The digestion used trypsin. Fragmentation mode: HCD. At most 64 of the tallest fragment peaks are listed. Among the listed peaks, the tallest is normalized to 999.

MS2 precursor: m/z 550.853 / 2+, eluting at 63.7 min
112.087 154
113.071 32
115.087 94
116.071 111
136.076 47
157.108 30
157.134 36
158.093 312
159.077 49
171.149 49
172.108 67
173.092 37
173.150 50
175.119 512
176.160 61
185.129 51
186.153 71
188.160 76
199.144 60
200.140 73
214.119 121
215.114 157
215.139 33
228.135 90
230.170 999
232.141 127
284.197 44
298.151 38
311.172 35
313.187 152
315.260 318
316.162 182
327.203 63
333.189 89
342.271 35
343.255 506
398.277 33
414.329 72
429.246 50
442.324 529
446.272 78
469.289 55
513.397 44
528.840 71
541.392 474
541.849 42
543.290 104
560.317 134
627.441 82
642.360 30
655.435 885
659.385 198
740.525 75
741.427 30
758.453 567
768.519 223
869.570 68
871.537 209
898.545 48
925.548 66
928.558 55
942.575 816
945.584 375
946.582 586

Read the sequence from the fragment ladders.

Precursor (2+) at m/z 550.853: neutral mass 1099.691 Da.

y ladder as read from the C-terminus, with water plus a proton (19.018) as the base:
y1 175.119: +156.101 = R
y2 232.141: +57.022 = G
y3 333.189: +101.048 = T
y4 446.272: +113.083 = L/I
y5 560.317: +114.045 = N
y6 659.385: +99.068 = V
y7 758.453: +99.068 = V
End of the y ladder to MH+: 342.25 = L/I with the terminal +229.16

The b ions, taken from the N-terminus, build up from a proton (1.007):
b1 343.255: +342.248 = L/I with the terminal +229.16
b2 442.324: +99.069 = V
b3 541.392: +99.068 = V
b4 655.435: +114.043 = N
b5 768.519: +113.084 = L/I
b6 869.570: +101.051 = T
How far from the last b ion to MH+ minus water? 213.12 = a gap that may be G + R, or N + V (this step gives no order)

The assignment is [TMT6plex]-IVVNLTGR, and calculation gives its mass as 1099.692 Da. Telling L from I takes more than these masses.

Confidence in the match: 0.99
Peak assignments: y1 (175.119) | y2 (232.141) | y3 (333.189) | y4 (446.272) | y5 (560.317) | y6 (659.385) | y7 (758.453) | b1 (343.255) | b2 (442.324) | b3 (541.392) | b4 (655.435) | b5 (768.519) | b6 (869.570) | y1-H2O (157.108) | y1-NH3 (158.093) | y2-NH3 (215.114) | y3-NH3 (316.162) | y4-NH3 (429.246) | y5-NH3 (543.290) | y6-NH3 (642.360) | y7-NH3 (741.427) | a1 (315.260) | a2 (414.329) | a3 (513.397) | a4 (627.441) | a5 (740.525) | precursor-H2O++ (541.849) | TG internal (159.077) | VV-CO internal (171.149) | VV internal (199.144) | NL-CO internal (200.140) | VN internal (214.119) | LT internal (215.139) | NL internal (228.135) | VVN internal (313.187) | VNL internal (327.203) | imm. R-NH3 (112.087) | whole tag (230.170)